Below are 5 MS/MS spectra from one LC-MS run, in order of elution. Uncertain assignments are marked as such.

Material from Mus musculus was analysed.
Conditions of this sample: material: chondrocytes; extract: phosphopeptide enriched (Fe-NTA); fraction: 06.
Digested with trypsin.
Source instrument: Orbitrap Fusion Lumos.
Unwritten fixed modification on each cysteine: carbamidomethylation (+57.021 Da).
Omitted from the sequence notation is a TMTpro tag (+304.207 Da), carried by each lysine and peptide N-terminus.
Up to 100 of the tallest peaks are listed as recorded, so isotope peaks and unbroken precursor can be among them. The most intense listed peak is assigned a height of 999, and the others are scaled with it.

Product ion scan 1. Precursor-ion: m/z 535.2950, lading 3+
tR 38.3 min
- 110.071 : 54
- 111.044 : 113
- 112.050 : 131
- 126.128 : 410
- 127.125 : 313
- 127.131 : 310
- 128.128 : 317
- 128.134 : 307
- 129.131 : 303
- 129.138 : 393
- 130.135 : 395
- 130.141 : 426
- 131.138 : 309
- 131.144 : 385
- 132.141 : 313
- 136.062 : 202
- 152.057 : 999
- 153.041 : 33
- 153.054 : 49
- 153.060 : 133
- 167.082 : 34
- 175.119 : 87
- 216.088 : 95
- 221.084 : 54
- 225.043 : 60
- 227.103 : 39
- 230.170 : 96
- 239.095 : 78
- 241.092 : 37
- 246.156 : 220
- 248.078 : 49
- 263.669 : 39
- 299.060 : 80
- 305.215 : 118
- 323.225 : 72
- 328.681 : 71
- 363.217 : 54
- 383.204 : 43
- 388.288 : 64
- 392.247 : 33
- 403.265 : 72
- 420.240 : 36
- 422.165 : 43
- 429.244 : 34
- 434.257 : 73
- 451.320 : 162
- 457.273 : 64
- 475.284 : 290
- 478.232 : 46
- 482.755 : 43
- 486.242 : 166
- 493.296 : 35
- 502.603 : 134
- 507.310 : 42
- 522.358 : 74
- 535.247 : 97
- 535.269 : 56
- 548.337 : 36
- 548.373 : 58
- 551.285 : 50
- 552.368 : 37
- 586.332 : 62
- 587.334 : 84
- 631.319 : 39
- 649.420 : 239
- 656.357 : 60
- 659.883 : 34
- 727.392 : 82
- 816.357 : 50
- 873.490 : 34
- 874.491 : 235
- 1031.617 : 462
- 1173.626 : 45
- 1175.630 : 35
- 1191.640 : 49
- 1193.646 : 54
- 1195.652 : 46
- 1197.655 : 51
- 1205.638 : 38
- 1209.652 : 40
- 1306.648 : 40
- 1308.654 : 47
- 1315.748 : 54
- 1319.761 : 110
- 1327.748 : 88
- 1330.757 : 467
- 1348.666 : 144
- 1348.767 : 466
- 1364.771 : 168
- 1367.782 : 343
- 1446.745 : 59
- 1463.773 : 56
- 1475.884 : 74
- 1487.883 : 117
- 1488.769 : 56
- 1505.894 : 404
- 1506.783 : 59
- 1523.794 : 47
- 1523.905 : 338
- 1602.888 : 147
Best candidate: ST[Phospho]PERPTK (prob. 90%)
PTMs: phosphorylation on T2 | Bonds covered: 6 of 7 | Organism: Mus musculus | Residues whose order the peaks leave open: P3-E4
Identified fragments:
  451.32 y1 +K
  552.37 y2 +T
  649.42 y3 +P
  403.27 y4^2 +R
  1031.62 y6 +PE
  392.25 b1 +S
  478.23 b5^2
  507.31 y6-18^2
  475.28 b2-98
  429.24 b5-98^2
  305.22 whole tag
  126.13 reporter
  127.13 reporter
  127.13 reporter
  128.13 reporter
  128.13 reporter
  129.13 reporter
  129.14 reporter
  130.14 reporter
  130.14 reporter
  131.14 reporter
  131.14 reporter
  132.14 reporter

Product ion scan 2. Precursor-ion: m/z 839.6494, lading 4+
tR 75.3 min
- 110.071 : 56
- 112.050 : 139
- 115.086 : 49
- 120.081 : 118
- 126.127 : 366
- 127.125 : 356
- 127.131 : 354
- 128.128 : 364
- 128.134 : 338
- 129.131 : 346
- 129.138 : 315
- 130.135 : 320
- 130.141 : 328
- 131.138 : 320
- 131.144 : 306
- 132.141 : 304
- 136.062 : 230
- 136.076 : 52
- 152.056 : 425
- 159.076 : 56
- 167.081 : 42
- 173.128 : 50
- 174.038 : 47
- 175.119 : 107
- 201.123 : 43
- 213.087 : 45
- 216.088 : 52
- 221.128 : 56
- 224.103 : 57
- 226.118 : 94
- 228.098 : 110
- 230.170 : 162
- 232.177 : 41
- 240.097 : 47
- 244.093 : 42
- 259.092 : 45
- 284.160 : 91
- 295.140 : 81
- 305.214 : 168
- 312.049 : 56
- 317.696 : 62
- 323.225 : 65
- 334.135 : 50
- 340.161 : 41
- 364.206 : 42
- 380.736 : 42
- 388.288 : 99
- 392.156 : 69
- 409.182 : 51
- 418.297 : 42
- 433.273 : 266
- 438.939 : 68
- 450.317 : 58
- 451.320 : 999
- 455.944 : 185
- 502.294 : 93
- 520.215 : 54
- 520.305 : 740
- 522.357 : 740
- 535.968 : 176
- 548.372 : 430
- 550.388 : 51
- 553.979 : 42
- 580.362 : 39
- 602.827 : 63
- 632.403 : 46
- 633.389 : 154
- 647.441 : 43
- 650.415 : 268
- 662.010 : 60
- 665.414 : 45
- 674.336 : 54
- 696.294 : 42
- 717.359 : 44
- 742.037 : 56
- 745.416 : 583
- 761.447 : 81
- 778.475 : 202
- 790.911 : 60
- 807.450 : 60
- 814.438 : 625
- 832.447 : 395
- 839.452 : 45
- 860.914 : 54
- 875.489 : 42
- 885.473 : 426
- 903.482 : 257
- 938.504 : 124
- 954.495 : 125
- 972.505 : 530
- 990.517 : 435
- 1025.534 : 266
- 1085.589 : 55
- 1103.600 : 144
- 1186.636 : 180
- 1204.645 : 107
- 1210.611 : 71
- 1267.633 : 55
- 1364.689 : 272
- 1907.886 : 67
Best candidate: QSPQSASLTFGEGTES[Phospho]PGGQSCQQAK (prob. 95%)
PTMs: phosphorylation on S16 | Bonds covered: 17 of 25 | Organism: Mus musculus | Residues whose order the peaks leave open: P3-Q4, F10-S16, G19-Q20
Identified fragments:
  451.32 y1 +K
  522.36 y2 +A
  650.42 y3 +Q
  778.48 y4 +Q
  938.50 y5 +C
  1025.53 y6 +S
  1210.61 y8 +GQ
  1267.63 y9 +G
  1364.69 y10 +P
  433.27 b1 +Q
  520.31 b2 +S
  745.42 b4 +PQ
  832.45 b5 +S
  903.48 b6 +A
  990.52 b7 +S
  1103.60 b8 +L
  1204.65 b9 +T
  632.40 y3-18
  633.39 y3-17
  761.45 y4-17
  674.34 y10-17^2
  717.36 y11-98^2
  860.91 y14-98^2
  502.29 b2-18
  814.44 b5-18
  885.47 b6-18
  972.51 b7-18
  1085.59 b8-18
  1186.64 b9-18
  875.49 a6
  159.08 internal SA
  173.13 internal SL-28
  201.12 internal SL
  226.12 internal PQ
  244.09 internal GEG
  340.16 internal PGGQ
  120.08 F immonium
  305.21 whole tag
  126.13 reporter
  127.13 reporter
  127.13 reporter
  128.13 reporter
  128.13 reporter
  129.13 reporter
  129.14 reporter
  130.14 reporter
  130.14 reporter
  131.14 reporter
  131.14 reporter
  132.14 reporter

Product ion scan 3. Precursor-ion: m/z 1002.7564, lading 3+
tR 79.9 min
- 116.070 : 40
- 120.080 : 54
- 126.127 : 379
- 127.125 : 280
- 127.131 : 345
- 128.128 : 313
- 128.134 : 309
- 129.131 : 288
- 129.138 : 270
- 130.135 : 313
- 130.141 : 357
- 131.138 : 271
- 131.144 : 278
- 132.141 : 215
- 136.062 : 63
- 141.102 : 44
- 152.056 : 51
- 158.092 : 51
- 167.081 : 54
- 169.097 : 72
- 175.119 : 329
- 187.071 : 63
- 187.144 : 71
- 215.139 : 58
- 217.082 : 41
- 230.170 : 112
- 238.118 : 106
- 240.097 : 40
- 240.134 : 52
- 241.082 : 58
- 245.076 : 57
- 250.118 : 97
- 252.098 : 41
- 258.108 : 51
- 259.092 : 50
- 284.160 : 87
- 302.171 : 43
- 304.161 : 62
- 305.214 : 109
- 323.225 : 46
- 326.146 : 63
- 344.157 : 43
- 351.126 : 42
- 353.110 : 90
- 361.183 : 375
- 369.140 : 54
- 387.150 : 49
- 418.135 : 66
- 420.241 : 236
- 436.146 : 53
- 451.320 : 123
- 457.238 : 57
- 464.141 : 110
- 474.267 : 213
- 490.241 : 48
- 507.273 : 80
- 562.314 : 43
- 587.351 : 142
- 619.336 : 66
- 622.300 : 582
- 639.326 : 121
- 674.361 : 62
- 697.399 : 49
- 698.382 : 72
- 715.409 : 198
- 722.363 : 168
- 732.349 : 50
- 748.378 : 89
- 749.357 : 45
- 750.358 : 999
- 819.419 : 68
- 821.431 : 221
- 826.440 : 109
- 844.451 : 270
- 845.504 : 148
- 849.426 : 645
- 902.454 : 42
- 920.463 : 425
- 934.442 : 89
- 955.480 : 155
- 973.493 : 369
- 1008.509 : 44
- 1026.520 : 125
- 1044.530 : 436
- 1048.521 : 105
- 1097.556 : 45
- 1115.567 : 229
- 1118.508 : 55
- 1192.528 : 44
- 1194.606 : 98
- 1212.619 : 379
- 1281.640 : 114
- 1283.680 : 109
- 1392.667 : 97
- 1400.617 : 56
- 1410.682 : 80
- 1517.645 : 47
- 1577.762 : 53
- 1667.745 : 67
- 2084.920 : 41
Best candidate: ADAGEADEEAGAGSGS[Phospho]EAEEDALWER (prob. 55%); ADAGEADEEAGAGS[Phospho]GSEAEEDALWER (prob. 35%)
The fragments leave the site open.
Organism: Mus musculus
Identified fragments, assuming the first:
  175.12 y1 +R
  304.16 y2 +E
  490.24 y3 +W
  674.36 y5 +AL
  1118.51 y9
  562.31 b3 +ADA
  619.34 b4 +G
  748.38 b5 +E
  819.42 b6 +A
  934.44 b7 +D
  1192.53 b9 +EE
  158.09 y1-17
  305.21 whole tag
  126.13 reporter
  127.13 reporter
  127.13 reporter
  128.13 reporter
  128.13 reporter
  129.13 reporter
  129.14 reporter
  130.14 reporter
  130.14 reporter
  131.14 reporter
  131.14 reporter
  132.14 reporter

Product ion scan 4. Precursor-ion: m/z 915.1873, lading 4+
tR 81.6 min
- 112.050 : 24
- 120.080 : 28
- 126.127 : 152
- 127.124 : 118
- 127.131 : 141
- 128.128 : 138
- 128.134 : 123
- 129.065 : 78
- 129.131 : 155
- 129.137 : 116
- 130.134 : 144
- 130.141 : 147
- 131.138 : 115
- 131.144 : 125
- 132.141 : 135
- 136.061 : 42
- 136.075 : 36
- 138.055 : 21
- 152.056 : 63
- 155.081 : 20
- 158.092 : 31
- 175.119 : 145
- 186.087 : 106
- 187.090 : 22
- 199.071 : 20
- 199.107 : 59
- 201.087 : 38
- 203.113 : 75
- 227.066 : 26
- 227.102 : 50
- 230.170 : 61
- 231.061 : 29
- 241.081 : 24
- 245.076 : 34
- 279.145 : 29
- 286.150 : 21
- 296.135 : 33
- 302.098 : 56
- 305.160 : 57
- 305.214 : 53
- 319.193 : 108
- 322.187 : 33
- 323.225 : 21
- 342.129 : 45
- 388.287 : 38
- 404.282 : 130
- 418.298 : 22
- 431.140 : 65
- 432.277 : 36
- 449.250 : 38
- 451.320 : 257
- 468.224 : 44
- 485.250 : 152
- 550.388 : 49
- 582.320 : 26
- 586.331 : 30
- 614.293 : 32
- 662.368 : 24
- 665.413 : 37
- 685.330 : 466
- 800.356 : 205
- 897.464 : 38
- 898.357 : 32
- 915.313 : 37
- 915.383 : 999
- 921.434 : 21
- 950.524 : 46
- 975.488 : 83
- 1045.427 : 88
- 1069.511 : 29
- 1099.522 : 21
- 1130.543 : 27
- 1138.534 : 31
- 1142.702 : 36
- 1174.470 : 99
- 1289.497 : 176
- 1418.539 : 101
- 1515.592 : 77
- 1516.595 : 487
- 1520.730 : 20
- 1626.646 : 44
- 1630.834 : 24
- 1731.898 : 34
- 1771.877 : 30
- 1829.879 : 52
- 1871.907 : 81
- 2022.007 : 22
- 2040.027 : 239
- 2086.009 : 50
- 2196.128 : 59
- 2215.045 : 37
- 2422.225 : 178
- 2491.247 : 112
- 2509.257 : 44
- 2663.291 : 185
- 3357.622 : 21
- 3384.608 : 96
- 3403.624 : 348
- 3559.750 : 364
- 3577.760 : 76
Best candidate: GGYLSDGDS[Phospho]PERPGGPPSPTAFRPYEVGPSAR (prob. 90%)
PTMs: phosphorylation on S9 | Bonds covered: 9 of 31 | Organism: Mus musculus | Residues whose order the peaks leave open: G1-Y3, L4-D6, G7-D8, P10-E11, P13-R23, P24-E26, V27-A31
Identified fragments:
  175.12 y1 +R
  586.33 y6
  975.49 y9 +PYE
  2040.03 y20
  2196.13 y21 +R
  2422.23 y23 +PE
  582.32 b3 +GGY
  897.46 b6 +LSD
  1069.51 b8 +GD
  158.09 y1-17
  2022.01 y20-18
  2491.25 y24-98
  2663.29 y26-98
  1138.53 b9-98
  1520.73 b12-98
  120.08 F immonium
  136.08 Y immonium
  305.21 whole tag
  126.13 reporter
  127.12 reporter
  127.13 reporter
  128.13 reporter
  128.13 reporter
  129.13 reporter
  129.14 reporter
  130.13 reporter
  130.14 reporter
  131.14 reporter
  131.14 reporter
  132.14 reporter

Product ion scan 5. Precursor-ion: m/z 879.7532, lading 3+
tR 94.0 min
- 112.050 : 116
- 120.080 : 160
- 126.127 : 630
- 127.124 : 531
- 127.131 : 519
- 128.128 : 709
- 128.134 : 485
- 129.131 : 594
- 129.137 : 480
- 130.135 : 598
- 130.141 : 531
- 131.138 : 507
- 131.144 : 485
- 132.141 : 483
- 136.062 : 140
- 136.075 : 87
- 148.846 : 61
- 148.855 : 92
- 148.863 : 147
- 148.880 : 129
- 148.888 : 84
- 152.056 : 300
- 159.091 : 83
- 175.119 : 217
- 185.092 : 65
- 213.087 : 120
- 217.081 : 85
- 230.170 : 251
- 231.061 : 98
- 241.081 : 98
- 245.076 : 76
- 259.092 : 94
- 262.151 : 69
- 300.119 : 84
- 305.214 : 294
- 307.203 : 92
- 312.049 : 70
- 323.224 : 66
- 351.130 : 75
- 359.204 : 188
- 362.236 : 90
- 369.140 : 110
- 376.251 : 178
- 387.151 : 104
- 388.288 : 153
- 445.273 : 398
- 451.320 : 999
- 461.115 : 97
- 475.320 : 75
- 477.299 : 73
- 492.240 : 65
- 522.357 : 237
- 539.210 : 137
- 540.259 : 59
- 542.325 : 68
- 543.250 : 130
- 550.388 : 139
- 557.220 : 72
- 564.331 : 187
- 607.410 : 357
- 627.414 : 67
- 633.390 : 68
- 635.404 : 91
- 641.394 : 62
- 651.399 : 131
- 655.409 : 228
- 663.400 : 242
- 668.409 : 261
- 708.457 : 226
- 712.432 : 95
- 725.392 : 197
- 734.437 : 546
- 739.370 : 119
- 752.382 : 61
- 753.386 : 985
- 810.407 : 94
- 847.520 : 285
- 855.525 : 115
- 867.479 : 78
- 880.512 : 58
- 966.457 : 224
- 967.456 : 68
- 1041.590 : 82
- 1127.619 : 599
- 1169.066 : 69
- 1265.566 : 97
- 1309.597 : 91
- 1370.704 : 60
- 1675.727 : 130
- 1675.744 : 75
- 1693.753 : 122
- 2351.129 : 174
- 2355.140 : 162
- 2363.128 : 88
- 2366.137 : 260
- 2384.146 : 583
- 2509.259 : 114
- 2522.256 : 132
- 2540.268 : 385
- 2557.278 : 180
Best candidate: ATSVALPGWSPSDNRSS[Phospho]FMSR (prob. 55%); ATSVALPGWSPSDNRS[Phospho]SFMSR (prob. 40%)
The fragments leave the site open.
Organism: Mus musculus
Identified fragments, assuming the first:
  175.12 y1 +R
  262.15 y2 +S
  540.26 y4 +FM
  376.25 b1 +A
  477.30 b2 +T
  564.33 b3 +S
  663.40 b4 +V
  734.44 b5 +A
  847.52 b6 +L
  966.46 y8-98
  1265.57 y11-98
  635.40 a4
  120.08 F immonium
  159.09 W immonium
  305.21 whole tag
  126.13 reporter
  127.12 reporter
  127.13 reporter
  128.13 reporter
  128.13 reporter
  129.13 reporter
  129.14 reporter
  130.14 reporter
  130.14 reporter
  131.14 reporter
  131.14 reporter
  132.14 reporter
  967.46 y8-98 M+1